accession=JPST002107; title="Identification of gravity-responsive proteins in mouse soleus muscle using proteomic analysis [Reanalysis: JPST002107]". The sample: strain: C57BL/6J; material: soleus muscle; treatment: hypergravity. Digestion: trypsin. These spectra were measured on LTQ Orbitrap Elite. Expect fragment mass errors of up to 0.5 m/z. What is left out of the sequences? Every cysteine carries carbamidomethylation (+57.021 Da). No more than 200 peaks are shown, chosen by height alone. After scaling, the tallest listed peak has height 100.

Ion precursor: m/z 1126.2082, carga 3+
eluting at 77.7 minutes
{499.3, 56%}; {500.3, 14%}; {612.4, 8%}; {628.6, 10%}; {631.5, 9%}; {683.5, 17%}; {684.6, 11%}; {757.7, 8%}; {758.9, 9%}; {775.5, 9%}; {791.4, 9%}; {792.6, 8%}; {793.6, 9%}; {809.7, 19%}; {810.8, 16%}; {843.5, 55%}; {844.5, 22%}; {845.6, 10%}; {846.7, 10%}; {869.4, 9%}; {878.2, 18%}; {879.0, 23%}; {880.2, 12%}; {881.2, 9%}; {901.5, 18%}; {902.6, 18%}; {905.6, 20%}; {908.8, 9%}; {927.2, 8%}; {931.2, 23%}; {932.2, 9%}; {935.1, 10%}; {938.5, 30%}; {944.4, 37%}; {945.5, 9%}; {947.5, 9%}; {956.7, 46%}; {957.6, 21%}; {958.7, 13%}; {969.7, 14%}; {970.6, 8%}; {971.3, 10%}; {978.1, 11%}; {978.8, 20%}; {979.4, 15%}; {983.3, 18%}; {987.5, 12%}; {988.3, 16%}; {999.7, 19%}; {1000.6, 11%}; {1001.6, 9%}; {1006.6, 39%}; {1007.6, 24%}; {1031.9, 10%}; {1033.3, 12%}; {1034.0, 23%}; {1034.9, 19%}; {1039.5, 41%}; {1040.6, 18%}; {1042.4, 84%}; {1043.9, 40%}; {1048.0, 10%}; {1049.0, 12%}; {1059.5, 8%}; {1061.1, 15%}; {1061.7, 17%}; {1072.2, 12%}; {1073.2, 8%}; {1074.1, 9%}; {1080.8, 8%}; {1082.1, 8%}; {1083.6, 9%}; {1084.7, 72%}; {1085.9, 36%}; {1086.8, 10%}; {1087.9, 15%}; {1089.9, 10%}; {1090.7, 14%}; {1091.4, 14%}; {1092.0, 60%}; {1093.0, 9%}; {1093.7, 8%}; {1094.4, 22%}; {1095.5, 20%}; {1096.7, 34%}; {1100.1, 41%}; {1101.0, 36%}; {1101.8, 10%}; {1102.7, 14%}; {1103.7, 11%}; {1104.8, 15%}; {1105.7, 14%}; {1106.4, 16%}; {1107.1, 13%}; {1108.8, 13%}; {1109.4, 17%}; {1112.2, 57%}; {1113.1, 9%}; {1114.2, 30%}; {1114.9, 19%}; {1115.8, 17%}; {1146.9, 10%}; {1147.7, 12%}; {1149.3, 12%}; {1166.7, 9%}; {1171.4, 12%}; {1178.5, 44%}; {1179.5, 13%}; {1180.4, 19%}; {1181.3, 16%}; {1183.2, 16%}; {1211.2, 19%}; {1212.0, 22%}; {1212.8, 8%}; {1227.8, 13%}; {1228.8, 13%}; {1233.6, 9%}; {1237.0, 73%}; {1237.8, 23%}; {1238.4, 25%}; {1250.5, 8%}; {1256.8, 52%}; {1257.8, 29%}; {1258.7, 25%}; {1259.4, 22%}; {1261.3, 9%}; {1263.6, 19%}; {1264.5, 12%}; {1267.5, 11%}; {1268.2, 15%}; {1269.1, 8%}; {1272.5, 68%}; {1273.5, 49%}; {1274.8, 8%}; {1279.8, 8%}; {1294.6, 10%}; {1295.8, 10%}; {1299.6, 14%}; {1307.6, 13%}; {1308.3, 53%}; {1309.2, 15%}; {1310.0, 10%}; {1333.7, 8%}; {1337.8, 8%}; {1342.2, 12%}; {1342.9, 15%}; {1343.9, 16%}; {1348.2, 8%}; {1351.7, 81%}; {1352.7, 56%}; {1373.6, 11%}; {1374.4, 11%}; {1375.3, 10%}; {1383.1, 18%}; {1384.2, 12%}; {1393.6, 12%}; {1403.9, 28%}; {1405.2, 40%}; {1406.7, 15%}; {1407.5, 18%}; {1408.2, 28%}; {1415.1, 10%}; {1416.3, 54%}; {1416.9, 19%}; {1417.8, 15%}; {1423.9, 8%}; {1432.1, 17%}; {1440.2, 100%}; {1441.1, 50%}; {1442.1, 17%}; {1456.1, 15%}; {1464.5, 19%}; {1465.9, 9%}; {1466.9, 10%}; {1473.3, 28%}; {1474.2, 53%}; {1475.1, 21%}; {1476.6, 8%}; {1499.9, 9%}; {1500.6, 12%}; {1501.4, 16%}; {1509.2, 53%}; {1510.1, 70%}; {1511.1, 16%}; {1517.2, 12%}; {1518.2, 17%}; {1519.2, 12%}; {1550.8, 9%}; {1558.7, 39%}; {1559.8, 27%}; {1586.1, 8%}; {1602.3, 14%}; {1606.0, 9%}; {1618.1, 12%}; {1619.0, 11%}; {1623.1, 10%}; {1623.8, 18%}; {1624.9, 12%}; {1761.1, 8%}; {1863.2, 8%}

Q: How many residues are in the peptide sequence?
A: 30 residues.

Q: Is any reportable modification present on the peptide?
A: The answer is no.

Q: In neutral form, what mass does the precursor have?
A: Multiplying (m/z − 1.00728) by 3 gives a neutral mass of 3375.603 Da.

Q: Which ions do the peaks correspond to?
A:
499.3: y4
612.4: y5
683.5: y6
843.5: y7
956.7: y8
1084.7: y9
1256.8: y11
1403.9: y12
878.2: y15(2+)
978.1: y17(2+)
1042.4: y18(2+)
1100.1: y19(2+)
1237.0: y21(2+)
1272.5: y22(2+)
1351.7: y24(2+)
944.4: y25(3+)
1473.3: y26(2+)
1509.2: y27(2+)
1006.6: y27(3+)
1558.7: y28(2+)
1039.5: y28(3+)
1294.6: b12
931.2: b17(2+)
987.5: b18(2+)
1061.1: b19(2+)
1211.2: b22(2+)
1080.8: b20-H2O(2+)
500.3: y4+i
844.5: y7+i
957.6: y8+i
1257.8: y11+i
1295.8: b12+i

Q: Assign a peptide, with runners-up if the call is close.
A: TCVADESAANCDKSLHTLFGDKLCAIPNLR
Probability: 99%